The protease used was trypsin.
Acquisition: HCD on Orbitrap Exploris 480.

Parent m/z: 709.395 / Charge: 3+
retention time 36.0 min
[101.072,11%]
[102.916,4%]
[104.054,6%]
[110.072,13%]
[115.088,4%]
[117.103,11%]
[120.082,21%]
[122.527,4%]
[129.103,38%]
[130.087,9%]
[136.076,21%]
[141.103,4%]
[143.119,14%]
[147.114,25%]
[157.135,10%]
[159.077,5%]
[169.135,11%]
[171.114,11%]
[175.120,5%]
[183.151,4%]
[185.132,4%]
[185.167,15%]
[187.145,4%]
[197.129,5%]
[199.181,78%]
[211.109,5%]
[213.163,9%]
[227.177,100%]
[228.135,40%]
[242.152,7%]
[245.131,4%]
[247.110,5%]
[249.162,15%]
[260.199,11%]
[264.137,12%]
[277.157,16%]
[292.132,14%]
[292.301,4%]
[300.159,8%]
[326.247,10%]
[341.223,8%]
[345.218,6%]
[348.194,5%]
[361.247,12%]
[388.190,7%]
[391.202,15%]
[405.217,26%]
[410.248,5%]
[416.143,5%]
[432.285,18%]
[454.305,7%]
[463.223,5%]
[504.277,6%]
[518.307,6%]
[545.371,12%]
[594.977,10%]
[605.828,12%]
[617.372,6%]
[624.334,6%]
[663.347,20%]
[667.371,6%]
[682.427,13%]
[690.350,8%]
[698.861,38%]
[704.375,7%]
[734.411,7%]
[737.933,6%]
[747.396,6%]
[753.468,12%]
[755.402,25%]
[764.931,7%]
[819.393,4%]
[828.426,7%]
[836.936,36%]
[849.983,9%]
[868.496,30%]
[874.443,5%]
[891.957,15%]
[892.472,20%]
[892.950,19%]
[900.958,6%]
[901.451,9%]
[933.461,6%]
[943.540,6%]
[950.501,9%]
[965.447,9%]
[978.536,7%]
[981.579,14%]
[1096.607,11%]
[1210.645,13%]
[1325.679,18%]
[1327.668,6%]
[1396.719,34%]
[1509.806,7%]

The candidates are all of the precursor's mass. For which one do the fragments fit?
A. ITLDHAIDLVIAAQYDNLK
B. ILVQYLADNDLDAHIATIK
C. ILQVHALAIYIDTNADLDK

B, which is ILVQYLADNDLDAHIATIK. Matches among the b and y ions: 2 for A, 25 for B and 5 for C.

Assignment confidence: 99%
Matched peaks: immonium Q 101.072; immonium H 110.072; y1-H2O 129.103; y1-NH3 130.087; immonium Y 136.076; y1 147.114; internal LA-CO 157.135; internal LA 185.132; internal LV-CO 185.167; a2 199.181; internal LV 213.163; b2 227.177; internal VQ 228.135; internal YL-CO 249.162; y2 260.199; internal QY-CO 264.137; internal YL 277.157; internal QY 292.132; internal LAD 300.159; b3 326.247; internal LVQ 341.223; internal YLA 348.194; y3 361.247; internal VQY 391.202; internal QYL 405.217; internal ADND 416.143; y4 432.285; b4 454.305; internal YLAD 463.223; y5 545.371; y11²⁺ 605.828; b5 617.372; y12²⁺ 663.347; y6 682.427; y13-NH3²⁺ 690.350; y13²⁺ 698.861; y7 753.468; y14²⁺ 755.402; y15-NH3²⁺ 828.426; y15²⁺ 836.936; y8 868.496; y16-H2O²⁺ 891.957; y16²⁺ 900.958; y17²⁺ 950.501; y9 981.579; y10 1096.607; y11 1210.645; y12 1325.679; y13 1396.719; y14 1509.806